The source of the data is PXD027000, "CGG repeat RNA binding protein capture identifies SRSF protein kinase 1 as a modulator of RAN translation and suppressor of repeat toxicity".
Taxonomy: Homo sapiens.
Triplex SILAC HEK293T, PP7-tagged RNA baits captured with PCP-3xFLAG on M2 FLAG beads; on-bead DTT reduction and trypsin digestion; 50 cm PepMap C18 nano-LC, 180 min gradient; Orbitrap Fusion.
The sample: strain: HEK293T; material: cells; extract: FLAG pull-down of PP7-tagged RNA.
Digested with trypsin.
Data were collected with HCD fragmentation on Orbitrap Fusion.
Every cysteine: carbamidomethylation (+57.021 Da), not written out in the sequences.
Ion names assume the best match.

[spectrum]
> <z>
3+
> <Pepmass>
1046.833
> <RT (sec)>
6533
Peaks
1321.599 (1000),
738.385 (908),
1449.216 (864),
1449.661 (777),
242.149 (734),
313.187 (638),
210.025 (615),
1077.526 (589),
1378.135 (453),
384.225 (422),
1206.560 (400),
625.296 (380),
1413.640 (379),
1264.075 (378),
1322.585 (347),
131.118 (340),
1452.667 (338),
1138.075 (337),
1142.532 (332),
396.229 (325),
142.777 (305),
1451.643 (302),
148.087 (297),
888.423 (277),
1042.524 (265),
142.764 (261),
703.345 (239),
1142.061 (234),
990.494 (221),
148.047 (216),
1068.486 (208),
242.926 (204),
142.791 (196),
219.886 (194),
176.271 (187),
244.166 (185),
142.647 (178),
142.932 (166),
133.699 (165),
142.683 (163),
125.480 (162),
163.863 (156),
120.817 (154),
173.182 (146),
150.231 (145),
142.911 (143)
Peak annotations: 396.23 (y4); 625.30 (y7 +GGD); 738.39 (y8 +L); 1077.53 (y23++); 1142.06 (y24++ +E); 1206.56 (y25++ +E); 1264.08 (y26++ +D); 1321.60 (y27++ +D); 1378.14 (y28++ +L); 1413.64 (y29++ +A); 242.15 (b2 +LQ); 313.19 (b3 +A); 384.23 (b4 +A)
Putative peptide: LQAALDDEEAGGR[Label:13C(6)]PAMEPGNGSLDLGGDSAGR[Label:13C(6)]
Estimated probability: 0.90
Alternatives: n/a
Formula: C114[13C]12H204N40O51S
Monoisotopic mass: 3137.4722 Da
Intensity explained: 43%
Backbone bonds with an ion: 11 of 31
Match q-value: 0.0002
Species: Homo sapiens
Precursor neutral mass: 3137.477 Da
Order not shown by the fragments: L1-Q2, A10-D24, G26-D28, S29-R32